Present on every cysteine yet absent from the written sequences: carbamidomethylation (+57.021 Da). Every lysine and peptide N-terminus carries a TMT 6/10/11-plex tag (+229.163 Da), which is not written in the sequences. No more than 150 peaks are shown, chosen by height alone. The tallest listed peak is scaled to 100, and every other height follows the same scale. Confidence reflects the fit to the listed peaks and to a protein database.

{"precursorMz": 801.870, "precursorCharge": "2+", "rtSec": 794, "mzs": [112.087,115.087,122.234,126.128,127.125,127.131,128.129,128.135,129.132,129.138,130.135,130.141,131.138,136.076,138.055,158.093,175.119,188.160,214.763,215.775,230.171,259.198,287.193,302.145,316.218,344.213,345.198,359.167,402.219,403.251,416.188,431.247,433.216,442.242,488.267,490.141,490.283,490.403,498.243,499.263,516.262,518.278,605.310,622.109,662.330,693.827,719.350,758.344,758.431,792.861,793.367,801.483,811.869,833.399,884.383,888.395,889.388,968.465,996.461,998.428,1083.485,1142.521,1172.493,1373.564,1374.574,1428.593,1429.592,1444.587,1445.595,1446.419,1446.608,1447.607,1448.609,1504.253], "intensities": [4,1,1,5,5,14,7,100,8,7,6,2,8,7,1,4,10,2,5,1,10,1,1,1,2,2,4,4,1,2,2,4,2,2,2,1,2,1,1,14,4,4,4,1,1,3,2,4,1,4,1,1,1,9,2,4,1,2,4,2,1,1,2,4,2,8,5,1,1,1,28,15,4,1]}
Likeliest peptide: GGSSSGGGGYSSGGGSR
Confidence in the match: 99%
PTMs: only the fixed ones; Formula: C59[13C]4H100N21[15N]O27; Monoisotopic mass: 1601.7233 Da; Explained intensity: 66%; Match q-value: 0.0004; Protein match: Keratin, type II cytoskeletal 2 epidermal (Krt2, Q3TTY5); Residues: 659-675; Species: Mus musculus; Precursor neutral mass: 1601.725 Da; Residues the ladder does not order: G13-S16
Fragment assignments:
- imm(R-NH3), 112.087
- tag reporter, 126.128
- tag reporter, 127.125
- tag reporter, 127.131
- tag reporter, 128.129
- tag reporter, 128.135
- tag reporter, 129.132
- tag reporter, 129.138
- tag reporter, 130.135
- tag reporter, 130.141
- tag reporter, 131.138
- imm(Y), 136.076
- y1-NH3, 158.093
- y1, 175.119
- intact tag, 230.171
- a1, 259.198
- b1, 287.193
- y3-NH3, 302.145
- a2, 316.218
- b2, 344.213
- y4-NH3, 359.167
- a3, 403.251
- y5-NH3, 416.188
- b3, 431.247
- y5, 433.216
- a4, 490.283
- b4, 518.278
- b5, 605.310
- b6, 662.330
- b7, 719.350
- precursor-H2O++, 792.861
- precursor-H2O++ 13C, 793.367
- b9, 833.399
- y10, 884.383
- a10, 968.465
- b10, 996.461
- y12, 998.428
- b11, 1083.485
- y14, 1172.493

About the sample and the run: Source organism: Mus musculus. Sample details: material: skeletal muscle. Protease for the digest: trypsin. Instrument for these spectra: Q Exactive HF.